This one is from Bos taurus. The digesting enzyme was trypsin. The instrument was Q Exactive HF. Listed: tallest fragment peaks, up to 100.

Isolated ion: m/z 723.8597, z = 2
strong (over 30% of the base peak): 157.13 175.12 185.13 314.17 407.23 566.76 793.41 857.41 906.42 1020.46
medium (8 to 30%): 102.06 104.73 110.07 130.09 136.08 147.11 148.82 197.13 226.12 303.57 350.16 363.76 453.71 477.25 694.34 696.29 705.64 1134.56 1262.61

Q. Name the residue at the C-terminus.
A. Lysine (K).

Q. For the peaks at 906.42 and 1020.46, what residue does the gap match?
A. The gap amounts to 114.04; the matching residue is asparagine (N) at residue mass 114.04.

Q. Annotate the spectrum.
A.
- 147.11: y1 +K
- 407.23: y3 +PY
- 694.34: y6 +SAQ[Deamidated]
- 906.42: y8 +PD
- 453.71: y8^2
- 1020.46: y9 +N
- 1262.61: y11 +EI
- 185.13: b2 +AI
- 314.17: b3 +E
- 130.09: y1-17
- 157.13: a2
- 102.06: immonium E
- 136.08: immonium Y

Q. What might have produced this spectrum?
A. AIEINPDSAQ[Deamidated]PYK
Probability correct: 95%

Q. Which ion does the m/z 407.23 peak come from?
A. Assignment for m/z 407.23: y3, i.e. the last 3 residues (PYK), charge 1+.

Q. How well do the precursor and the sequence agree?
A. The calculated value is m/z 723.8592, and the resulting error is +0.7 ppm.

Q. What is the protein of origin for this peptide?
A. Heat shock 70kD protein binding protein (ST13, A7E3S8), residues 174 to 186.